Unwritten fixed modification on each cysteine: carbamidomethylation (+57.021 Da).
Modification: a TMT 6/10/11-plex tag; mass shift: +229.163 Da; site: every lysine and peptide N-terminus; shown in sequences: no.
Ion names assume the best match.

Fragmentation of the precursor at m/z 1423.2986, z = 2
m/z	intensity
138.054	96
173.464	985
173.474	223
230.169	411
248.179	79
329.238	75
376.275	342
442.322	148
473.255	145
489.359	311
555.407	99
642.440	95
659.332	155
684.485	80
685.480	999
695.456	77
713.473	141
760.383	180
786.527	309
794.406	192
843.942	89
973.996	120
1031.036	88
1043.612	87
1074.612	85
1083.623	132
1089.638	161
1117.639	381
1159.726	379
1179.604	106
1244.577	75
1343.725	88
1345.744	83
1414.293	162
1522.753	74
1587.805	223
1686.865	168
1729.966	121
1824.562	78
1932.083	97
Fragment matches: 230.169 [whole tag], 376.275 [y1], 473.255 [b2], 489.359 [y2], 659.332 [b3], 685.480 [y4], 760.383 [b4], 786.527 [y5], 794.406 [b9^2+], 843.942 [b10^2+], 973.996 [b12^2+], 1043.612 [y14^2+], 1089.638 [a5], 1117.639 [b5], 1159.726 [y8], 1343.725 [b7], 1414.293 [precursor-H2O^2+], 1587.805 [b9], 1686.865 [b10]
Match: NEWTKPEEDVPYLTPVLK
Est. probability: 0.99
Mods: only the fixed ones; Elemental formula: C124[13C]12H212N25[15N]3O37; Calculated mass: 2844.5882 Da; Precursor mass error: -1.9 ppm; Cleavages seen: 12 of 17; Protein: Cytochrome b-c1 complex subunit 7 (CTHT_0063540, G0SEF3); Protein positions: 88-105; Precursor neutral mass: 2844.583 Da

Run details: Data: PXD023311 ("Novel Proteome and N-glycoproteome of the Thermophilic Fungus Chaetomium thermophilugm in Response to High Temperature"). The sample comes from Thermochaetoides thermophila. The digest was prepared with trypsin. Data were collected with HCD fragmentation on Q Exactive Plus.